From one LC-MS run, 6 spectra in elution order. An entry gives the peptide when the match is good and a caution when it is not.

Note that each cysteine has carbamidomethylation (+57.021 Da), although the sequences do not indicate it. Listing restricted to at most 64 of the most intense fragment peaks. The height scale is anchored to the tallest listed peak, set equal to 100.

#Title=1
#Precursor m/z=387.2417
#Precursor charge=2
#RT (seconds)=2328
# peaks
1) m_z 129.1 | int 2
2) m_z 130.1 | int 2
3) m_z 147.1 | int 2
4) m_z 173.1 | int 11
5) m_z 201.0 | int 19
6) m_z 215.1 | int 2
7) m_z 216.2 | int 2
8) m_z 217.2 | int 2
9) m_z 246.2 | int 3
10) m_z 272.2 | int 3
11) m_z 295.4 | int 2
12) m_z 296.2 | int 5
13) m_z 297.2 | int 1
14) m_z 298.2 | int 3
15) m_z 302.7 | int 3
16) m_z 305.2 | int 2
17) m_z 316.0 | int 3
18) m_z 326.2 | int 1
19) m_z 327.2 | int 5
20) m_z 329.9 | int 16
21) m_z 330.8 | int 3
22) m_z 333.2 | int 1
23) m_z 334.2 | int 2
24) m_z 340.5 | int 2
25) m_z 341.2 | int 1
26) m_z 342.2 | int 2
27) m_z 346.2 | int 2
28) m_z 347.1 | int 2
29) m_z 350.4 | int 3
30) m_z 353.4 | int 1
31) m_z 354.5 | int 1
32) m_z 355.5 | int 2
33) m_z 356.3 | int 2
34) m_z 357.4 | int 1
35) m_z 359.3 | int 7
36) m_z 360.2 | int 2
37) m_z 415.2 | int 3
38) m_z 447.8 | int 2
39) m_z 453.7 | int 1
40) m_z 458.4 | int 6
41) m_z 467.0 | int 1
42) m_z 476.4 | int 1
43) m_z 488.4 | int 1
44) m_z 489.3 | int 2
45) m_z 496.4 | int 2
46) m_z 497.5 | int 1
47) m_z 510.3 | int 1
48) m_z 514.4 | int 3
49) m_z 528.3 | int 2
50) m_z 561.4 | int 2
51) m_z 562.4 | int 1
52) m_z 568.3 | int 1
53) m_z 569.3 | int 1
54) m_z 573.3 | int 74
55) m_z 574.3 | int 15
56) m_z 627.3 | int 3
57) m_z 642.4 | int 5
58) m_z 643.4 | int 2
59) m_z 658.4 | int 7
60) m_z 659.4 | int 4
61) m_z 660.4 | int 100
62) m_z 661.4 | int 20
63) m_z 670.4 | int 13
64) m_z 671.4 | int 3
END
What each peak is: 147.1 y1, 246.2 y2, 359.3 y3, 458.4 y4, 573.3 y5, 660.4 y6, 201.0 b2, 316.0 b3, 415.2 b4, 528.3 b5, 627.3 b6, 642.4 y6-H2O, 298.2 b3-H2O, 173.1 a2, 360.2 y3 iso1, 574.3 y5 iso1, 661.4 y6 iso1
Putative peptide: ISDVIVK
Confidence: 0.99
Other candidates: none close
Mods: none | Matched intensity: 69%

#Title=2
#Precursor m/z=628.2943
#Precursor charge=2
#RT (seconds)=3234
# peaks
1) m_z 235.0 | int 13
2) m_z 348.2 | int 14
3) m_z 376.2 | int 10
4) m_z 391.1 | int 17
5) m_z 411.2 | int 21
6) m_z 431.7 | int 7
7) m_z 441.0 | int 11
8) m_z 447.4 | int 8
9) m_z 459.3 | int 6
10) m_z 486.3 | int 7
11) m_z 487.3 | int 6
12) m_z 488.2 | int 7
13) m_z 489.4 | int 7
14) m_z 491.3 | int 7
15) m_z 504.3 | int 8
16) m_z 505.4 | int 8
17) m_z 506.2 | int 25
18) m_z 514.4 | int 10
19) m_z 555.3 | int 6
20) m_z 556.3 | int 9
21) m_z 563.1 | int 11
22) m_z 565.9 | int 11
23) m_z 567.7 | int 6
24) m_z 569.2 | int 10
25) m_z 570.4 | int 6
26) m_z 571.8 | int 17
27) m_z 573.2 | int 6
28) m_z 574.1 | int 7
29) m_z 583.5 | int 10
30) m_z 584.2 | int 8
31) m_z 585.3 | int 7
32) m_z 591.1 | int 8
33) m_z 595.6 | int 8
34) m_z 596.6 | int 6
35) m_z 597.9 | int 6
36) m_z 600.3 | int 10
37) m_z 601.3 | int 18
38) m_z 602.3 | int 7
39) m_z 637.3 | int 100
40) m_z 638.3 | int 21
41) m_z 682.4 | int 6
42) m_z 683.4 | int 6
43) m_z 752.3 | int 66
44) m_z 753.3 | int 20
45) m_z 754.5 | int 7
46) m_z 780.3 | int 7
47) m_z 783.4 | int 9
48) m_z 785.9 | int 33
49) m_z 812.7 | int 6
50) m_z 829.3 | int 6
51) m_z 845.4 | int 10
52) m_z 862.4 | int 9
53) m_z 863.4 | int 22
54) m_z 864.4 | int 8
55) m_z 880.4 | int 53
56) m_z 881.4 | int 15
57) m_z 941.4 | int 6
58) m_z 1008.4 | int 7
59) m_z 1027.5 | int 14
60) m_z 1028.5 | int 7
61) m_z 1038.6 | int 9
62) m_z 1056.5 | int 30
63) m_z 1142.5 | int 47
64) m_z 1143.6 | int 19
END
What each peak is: 411.2 y3, 637.3 y5, 752.3 y6, 880.4 y7, 441.0 y7 2+, 1027.5 y8, 514.4 y8 2+, 1142.5 y9, 571.8 y9 2+, 376.2 b3, 504.3 b4, 845.4 b7, 1008.4 b8, 862.4 y7-H2O, 863.4 y7-NH3, 486.3 b4-H2O, 601.3 b5-H2O, 348.2 a3, 638.3 y5 iso1, 753.3 y6 iso1, 864.4 y7-NH3 iso1, 881.4 y7 iso1, 1028.5 y8 iso1, 1143.6 y9 iso1
Putative peptide: IN[Deamidated]FQDPEYTK
Confidence: 0.99
Other candidates: none close
Mods: deamidation on N2 | Matched intensity: 59%

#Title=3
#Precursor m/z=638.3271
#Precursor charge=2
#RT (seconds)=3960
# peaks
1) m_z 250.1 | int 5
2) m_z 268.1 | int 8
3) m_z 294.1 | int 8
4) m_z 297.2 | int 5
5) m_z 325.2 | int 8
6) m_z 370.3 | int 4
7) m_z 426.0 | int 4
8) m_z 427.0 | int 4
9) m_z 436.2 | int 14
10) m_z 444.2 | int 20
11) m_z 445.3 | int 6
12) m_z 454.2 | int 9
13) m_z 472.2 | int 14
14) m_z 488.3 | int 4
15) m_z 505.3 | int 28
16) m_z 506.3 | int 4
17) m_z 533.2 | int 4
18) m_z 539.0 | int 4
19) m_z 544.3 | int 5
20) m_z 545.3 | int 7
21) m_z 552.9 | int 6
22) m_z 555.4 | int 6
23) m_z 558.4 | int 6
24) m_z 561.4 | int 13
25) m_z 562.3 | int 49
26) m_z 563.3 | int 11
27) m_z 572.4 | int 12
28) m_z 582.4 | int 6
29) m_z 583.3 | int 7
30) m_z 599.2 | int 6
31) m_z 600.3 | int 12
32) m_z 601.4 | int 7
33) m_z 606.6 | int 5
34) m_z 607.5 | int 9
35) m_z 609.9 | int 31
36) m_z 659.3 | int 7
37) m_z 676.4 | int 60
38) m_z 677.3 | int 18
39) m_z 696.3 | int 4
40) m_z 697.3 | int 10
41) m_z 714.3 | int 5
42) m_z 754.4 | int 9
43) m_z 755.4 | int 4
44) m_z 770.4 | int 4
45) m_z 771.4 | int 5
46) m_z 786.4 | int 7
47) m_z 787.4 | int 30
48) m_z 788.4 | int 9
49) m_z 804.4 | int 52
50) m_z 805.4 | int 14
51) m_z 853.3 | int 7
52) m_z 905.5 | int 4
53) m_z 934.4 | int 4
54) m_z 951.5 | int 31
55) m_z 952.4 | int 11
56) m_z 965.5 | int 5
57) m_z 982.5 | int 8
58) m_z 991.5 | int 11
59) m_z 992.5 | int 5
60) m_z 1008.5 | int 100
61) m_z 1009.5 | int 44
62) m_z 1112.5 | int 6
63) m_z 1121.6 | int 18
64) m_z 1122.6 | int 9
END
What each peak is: 294.1 y2, 505.3 y4, 562.3 y5, 676.4 y6, 804.4 y7, 951.5 y8, 1008.5 y9, 1121.6 y10, 561.4 y10 2+, 609.9 y11 2+, 268.1 b3, 325.2 b4, 472.2 b5, 600.3 b6, 714.3 b7, 771.4 b8, 982.5 b10, 488.3 y4-NH3, 544.3 y5-H2O, 545.3 y5-NH3, 659.3 y6-NH3, 786.4 y7-H2O, 787.4 y7-NH3, 934.4 y8-NH3, 991.5 y9-NH3, 250.1 b3-H2O, 454.2 b5-H2O, 582.4 b6-H2O, 583.3 b6-NH3, 696.3 b7-H2O, 697.3 b7-NH3, 754.4 b8-NH3, 965.5 b10-NH3, 1112.5 b11-NH3, 297.2 a4, 444.2 a5, 506.3 y4 iso1, 563.3 y5 iso1, 677.3 y6 iso1, 755.4 b8-NH3 iso1, 788.4 y7-NH3 iso1, 805.4 y7 iso1, 952.4 y8 iso1, 992.5 y9-NH3 iso1, 1009.5 y9 iso1, 1122.6 y10 iso1
Putative peptide: GPLGFQNGPNFK
Confidence: 0.99
Other candidates: none close
Mods: none | Matched intensity: 87%

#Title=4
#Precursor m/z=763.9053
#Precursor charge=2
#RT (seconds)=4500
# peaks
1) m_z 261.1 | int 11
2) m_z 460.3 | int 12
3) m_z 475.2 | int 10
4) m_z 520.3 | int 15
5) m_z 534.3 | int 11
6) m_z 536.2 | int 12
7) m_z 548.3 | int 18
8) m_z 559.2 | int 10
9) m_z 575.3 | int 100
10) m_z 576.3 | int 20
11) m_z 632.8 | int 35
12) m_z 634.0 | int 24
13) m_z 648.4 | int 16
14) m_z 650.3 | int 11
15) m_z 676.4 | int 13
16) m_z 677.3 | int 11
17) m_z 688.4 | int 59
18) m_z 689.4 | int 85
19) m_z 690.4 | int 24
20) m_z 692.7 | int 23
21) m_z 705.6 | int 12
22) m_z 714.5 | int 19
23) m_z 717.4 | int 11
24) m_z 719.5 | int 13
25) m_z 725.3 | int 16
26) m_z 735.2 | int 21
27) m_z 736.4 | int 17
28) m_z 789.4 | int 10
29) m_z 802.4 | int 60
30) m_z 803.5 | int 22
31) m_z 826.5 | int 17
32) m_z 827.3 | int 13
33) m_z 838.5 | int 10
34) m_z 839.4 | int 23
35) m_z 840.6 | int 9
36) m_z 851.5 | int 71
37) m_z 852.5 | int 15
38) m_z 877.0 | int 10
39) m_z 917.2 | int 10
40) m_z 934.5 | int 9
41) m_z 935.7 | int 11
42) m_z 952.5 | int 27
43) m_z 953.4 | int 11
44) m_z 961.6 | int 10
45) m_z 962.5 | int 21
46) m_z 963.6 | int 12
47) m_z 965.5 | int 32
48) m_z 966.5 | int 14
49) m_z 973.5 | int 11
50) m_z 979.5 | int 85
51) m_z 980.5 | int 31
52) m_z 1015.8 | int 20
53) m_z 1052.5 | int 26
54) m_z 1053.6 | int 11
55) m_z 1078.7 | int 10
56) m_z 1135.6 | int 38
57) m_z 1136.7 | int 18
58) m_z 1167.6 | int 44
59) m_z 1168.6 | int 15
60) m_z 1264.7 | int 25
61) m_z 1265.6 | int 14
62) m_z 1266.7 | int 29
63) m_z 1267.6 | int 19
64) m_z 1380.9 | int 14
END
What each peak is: 460.3 y4, 575.3 y5, 688.4 y6, 851.5 y7, 979.5 y8, 1078.7 y9, 1135.6 y10, 1264.7 y11, 632.8 y11 2+, 714.5 y12 2+, 548.3 b5, 676.4 b6, 839.4 b7, 952.5 b8, 962.5 y8-NH3, 934.5 b8-H2O, 520.3 a5, 576.3 y5 iso1, 840.6 b7 iso1, 852.5 y7 iso1, 953.4 b8 iso1, 963.6 y8-NH3 iso1, 980.5 y8 iso1, 1136.7 y10 iso1, 1265.6 y11 iso1
Putative peptide: VYEGVQYIDSLIK
Confidence: 0.85
Other candidates: none close
Mods: none | Matched intensity: 49%

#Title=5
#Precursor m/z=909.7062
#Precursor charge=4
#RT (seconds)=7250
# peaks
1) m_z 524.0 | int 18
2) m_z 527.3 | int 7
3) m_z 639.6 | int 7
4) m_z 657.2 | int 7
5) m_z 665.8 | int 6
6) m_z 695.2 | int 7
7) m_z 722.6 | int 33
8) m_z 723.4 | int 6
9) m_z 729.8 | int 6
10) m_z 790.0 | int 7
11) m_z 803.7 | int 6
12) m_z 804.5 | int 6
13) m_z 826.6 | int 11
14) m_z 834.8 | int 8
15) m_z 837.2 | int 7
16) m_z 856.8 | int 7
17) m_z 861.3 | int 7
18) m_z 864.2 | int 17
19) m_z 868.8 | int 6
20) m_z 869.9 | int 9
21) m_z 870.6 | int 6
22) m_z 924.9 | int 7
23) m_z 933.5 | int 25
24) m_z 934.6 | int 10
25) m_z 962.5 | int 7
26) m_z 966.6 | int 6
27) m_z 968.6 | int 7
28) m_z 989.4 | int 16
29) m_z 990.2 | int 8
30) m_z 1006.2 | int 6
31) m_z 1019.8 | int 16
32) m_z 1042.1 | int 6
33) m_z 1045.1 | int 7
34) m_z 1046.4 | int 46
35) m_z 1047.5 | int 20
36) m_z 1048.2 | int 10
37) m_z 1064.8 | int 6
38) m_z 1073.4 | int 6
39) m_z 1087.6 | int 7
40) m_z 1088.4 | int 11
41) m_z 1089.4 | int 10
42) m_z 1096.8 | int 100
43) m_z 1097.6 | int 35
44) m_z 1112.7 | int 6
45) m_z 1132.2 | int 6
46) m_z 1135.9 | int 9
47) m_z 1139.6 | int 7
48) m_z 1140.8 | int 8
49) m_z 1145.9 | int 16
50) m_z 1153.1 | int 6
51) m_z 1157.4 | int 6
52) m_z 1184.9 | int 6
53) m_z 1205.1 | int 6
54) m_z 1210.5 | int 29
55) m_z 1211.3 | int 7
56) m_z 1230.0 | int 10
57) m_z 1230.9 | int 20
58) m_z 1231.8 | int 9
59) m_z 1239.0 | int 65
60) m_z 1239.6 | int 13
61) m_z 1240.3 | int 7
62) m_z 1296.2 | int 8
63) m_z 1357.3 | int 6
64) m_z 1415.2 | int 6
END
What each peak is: 989.4 y17 2+, 1096.8 y19 2+, 1210.5 y21 2+, 1239.0 y22 2+, 826.6 y22 3+, 864.2 y23 3+, 657.2 b6, 933.5 b8, 524.0 b9 2+, 722.6 b13 2+, 1046.4 y18 2+ or b9, 934.6 b8 iso1
Putative peptide: HFTIASFEILGNITNFDQESSQ[Deamidated]KPTSTIFFSK
Confidence: 0.35
Other candidates: HFTIASFEILGNITNFDQESSQKPTSTIFFSK selected as M+1 - 0.30; HFTIASFEILGNITN[Deamidated]FDQESSQKPTSTIFFSK - 0.15; HFTIASFEILGNITNFDQ[Deamidated]ESSQKPTSTIFFSK - 0.05
The extra dalton could be deamidation or an isotope peak.

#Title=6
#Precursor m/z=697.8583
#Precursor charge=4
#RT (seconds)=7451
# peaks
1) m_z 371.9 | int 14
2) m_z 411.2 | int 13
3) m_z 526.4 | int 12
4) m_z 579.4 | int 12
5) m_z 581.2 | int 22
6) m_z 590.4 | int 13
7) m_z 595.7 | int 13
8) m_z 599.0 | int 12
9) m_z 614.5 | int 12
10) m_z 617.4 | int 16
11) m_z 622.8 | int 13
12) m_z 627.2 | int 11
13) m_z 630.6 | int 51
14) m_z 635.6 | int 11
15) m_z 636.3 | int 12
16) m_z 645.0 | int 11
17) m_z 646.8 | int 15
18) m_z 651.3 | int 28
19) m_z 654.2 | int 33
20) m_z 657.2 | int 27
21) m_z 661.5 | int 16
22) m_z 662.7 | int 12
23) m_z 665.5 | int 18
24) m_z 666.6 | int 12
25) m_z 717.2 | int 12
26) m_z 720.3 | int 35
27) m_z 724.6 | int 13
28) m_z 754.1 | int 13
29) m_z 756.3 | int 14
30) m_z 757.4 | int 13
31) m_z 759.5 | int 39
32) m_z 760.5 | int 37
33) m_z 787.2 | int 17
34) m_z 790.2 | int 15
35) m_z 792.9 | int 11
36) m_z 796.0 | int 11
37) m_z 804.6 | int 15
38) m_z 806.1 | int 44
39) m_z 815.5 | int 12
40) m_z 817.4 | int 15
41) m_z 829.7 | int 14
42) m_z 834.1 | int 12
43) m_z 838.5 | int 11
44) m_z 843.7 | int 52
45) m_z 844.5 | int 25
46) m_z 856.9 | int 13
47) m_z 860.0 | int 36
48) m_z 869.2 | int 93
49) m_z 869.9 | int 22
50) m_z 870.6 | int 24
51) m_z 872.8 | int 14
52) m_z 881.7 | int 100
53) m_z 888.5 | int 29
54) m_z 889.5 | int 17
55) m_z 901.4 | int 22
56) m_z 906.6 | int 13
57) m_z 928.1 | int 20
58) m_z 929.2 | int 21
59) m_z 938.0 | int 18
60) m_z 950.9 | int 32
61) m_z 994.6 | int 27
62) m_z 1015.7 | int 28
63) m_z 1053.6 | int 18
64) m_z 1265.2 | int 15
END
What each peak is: 630.6 y5, 759.5 y6, 888.5 y7, 526.4 y8 2+, 654.2 b6, 804.6 b14 2+, 869.2 b15 2+, 950.9 b16 2+, 870.6 y7-H2O, 636.3 b6-H2O, 860.0 b15-H2O 2+, 889.5 y7 iso1
Putative peptide: TPEINVFLELVHQSEYEEQEIIK selected as M+1
Confidence: 0.50
Other candidates: TPEINVFLELVHQ[Deamidated]SEYEEQEIIK - 0.35
The extra dalton could be deamidation or an isotope peak.

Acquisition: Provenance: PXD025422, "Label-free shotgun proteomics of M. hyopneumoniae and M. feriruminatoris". Organisms in this study: Mesomycoplasma hyopneumoniae 232 and Mycoplasma feriruminatoris. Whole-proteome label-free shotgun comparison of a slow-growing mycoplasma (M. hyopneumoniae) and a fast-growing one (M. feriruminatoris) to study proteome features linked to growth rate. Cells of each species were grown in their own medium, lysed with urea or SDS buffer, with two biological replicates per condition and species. Washed cell pellets lysed in urea or SDS (FASP) buffer, reduced, alkylated, digested with Lys-C then trypsin, C18 desalted; nanoLC C18 120 min gradient on LTQ-Orbitrap Velos Pro, positive DDA top-20 CID. Experimental condition: strain: 232; material: cells; medium: Hayflick medium without glucose with 0.5% sodium pyruvate; time: 48 h growth. The proteins underwent trypsin digestion. These are CID spectra acquired on LTQ Orbitrap Velos. MS2 resolution: low (0.5 m/z tolerance).